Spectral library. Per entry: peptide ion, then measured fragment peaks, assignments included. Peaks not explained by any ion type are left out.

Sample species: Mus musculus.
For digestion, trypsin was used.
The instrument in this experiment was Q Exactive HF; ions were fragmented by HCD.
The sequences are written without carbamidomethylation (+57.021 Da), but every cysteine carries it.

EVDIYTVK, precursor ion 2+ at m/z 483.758
  129.102/203 y1-18
  130.086/176 y1-17
  136.075/209 Imm-Y
  147.112/384 y1
  187.107/23 internal-VD-28
  201.122/1000 a2
  211.107/221 b2-18
  215.102/10 internal-VD
  228.169/33 y2-18
  229.117/164 b2
  229.154/12 y2-17
  237.122/57 internal-YT-28
  246.180/279 y2
  247.107/138 internal-YT-18
  249.158/36 internal-IY-28
  265.117/103 internal-YT
  277.153/29 internal-IY
  326.134/144 b3-18
  329.218/19 y3-18
  347.227/304 y3
  360.188/31 internal-IYT-18
  378.200/31 internal-IYT
  392.180/82 internal-DIY
  439.216/13 b4-18
  492.281/99 y4-18
  510.290/467 y4
  605.361/11 y5-18
  623.375/99 y5
  720.389/32 y6-18
  738.400/302 y6
Certainty: high

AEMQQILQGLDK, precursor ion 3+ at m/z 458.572
  129.102/1000 y1-18
  130.086/514 y1-17
  147.112/650 y1
  173.091/223 a2
  201.086/699 b2
  262.140/536 y2
  388.163/143 internal-MQQ
  432.243/568 y4
  460.182/184 b4
  543.276/643 y5-17
  588.236/168 b5
  673.389/513 y6
Certainty: high

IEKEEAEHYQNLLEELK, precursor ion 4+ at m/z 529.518
  129.102/1000 y1-18
  130.086/298 y1-17
  136.075/309 Imm-Y
  147.112/601 y1
  215.138/568 a2
  231.096/93 internal-EE-28
  241.080/116 internal-EE-18
  242.185/74 y2-18
  243.107/42 internal-QN
  243.133/567 b2
  259.091/355 internal-EE
  260.196/644 y2
  292.128/68 internal-YQ
  371.226/304 b3
  372.176/309 internal-LEE
  389.238/176 y3
  406.171/36 internal-YQN
  483.725/67 b8^2
  500.270/421 b4
  518.280/855 y4
  565.250/228 b9^2
  629.291/208 b10^2
  631.362/650 y5
  686.310/366 b11^2
  744.444/35 y6
  829.388/79 b7
  966.440/70 b8
  1129.494/157 b9
Certainty: high

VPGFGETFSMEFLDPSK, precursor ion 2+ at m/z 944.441
  120.080/270 Imm-F
  129.102/189 y1-18
  130.086/93 y1-17
  147.112/236 y1
  155.081/225 internal-PG
  157.096/45 internal-PS-28
  167.081/68 internal-PS-18
  169.133/175 a2
  177.102/27 internal-GF-28
  185.091/90 internal-PS
  197.128/96 b2
  205.097/26 internal-GF
  216.134/64 y2-18
  234.144/221 y2
  254.149/116 b3
  302.148/148 internal-PGF
  313.186/127 y3-18
  331.196/1000 y3
  359.171/87 internal-PGFG
  373.222/121 a4
  376.187/29 internal-FLD
  401.219/47 b4
  428.213/27 y4-18
  446.222/207 y4
  488.210/151 internal-PGFGE
  559.301/77 y5
  589.262/55 internal-PGFGET
  706.374/86 y6
  835.405/80 b8
  894.906/155 y16^2
  966.459/51 y8
  1053.483/119 b10
  1182.518/83 b11
  1200.558/100 y10
  1301.596/112 y11
  1430.650/46 y12
  1487.665/132 y13
  1557.663/27 b14
  1634.719/28 y14
  1691.747/56 y15
  1692.737/76 y15 iso1
Certainty: high

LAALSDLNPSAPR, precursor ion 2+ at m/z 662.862
  157.133/456 a2
  175.118/527 y1
  185.128/1000 b2
  256.164/700 b3
  272.171/244 y2
  527.292/630 y5
  641.336/347 y6
  754.419/405 y7
  869.447/300 y8
  956.474/968 y9
  1069.568/247 y10
  1140.595/202 y11
  1211.626/101 y12
Certainty: high

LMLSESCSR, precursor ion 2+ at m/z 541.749
  158.092/59 y1-17
  173.128/54 internal-LS-28
  175.118/286 y1
  183.112/22 internal-LS-18
  201.123/58 internal-LS
  217.082/24 internal-SE
  217.136/1000 a2
  245.130/459 b2
  262.150/27 y2
  405.152/28 y3-17
  422.179/26 y3
  509.210/253 y4
  638.255/203 y5
  707.276/60 y6-18
  725.285/775 y6
  820.361/66 y7-18
  821.350/57 b7
  838.368/932 y7
  969.408/124 y8
Certainty: high